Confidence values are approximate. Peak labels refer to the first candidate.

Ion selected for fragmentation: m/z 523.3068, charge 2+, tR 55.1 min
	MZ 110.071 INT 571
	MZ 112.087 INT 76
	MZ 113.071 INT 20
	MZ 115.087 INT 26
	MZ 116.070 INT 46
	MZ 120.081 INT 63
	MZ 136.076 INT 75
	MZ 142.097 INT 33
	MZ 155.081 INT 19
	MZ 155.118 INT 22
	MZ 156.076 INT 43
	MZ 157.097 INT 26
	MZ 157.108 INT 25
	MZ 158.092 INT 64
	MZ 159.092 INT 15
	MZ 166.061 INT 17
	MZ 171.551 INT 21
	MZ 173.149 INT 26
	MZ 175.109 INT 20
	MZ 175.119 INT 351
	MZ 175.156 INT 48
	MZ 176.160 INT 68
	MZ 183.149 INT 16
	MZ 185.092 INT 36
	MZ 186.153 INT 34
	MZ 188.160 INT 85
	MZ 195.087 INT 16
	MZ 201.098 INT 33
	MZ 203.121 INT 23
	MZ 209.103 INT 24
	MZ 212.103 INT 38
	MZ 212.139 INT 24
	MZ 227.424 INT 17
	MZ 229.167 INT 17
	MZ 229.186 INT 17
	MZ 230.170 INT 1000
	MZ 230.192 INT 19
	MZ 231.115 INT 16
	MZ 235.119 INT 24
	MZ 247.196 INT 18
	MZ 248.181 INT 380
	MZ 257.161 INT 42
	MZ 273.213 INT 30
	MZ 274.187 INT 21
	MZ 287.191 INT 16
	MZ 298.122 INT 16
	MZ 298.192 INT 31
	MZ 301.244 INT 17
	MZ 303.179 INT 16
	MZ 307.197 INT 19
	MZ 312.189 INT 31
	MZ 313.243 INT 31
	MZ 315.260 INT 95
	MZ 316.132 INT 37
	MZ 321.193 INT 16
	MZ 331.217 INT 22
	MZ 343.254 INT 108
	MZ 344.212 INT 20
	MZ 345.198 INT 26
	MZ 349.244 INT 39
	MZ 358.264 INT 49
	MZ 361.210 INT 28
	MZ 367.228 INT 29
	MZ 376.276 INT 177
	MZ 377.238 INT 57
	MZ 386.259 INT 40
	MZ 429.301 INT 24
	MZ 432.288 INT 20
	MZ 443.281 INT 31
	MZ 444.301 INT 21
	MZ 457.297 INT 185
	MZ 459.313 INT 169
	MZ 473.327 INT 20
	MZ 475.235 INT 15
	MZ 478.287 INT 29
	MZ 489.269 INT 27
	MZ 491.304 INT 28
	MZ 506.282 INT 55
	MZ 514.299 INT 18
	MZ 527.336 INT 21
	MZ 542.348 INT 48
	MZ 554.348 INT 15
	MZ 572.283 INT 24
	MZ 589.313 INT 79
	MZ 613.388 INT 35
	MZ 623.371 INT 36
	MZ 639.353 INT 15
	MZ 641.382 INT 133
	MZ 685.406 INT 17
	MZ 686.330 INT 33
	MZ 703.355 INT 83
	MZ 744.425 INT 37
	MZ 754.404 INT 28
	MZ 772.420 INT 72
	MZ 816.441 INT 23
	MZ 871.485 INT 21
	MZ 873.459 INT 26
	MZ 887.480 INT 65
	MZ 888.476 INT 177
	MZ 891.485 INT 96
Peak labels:
y1 175.119
y2 274.187
y5 589.313
y6 703.355
b1 343.254
b2 457.297
b3 554.348
b4 641.382
b5 772.420
b6 871.485
y1-H2O 157.108
y1-NH3 158.092
y2-NH3 257.161
y4-NH3 475.235
y5-NH3 572.283
y6-NH3 686.330
b4-H2O 623.371
a1 315.260
a2 429.301
a4 613.388
a5 744.425
prec-H2O++ 514.299
int(PSM-H2O) 298.122
int(PSM) 316.132
imm(R-NH3) 112.087
intact tag 230.170
Assignment: [TMT6plex]-INPSMVR - very strong
PTMs: a TMT 6/10/11-plex tag on the N-terminus | Formula: C42[13C]4H81N12[15N]O12S | Theoretical neutral mass: 1044.5953 Da | Precursor error: +3.6 ppm | Intensity explained: 42% | Bonds covered: 6 of 6 | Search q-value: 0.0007 | Protein match: Kinesin-like protein KIF18A (KIF18A, Q8NI77) | Protein's organism: Homo sapiens | Precursor neutral mass: 1044.599 Da | Stretches of unproven order: none

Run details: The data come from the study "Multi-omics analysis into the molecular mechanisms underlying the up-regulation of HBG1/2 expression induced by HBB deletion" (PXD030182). Species: Homo sapiens. Recorded for this sample: strain: HUDEP2; material: cells; mixed conditions: wild type and HBB knockout. Digestion protease: trypsin. Tandem mass spectra were obtained on LTQ Orbitrap by means of HCD fragmentation.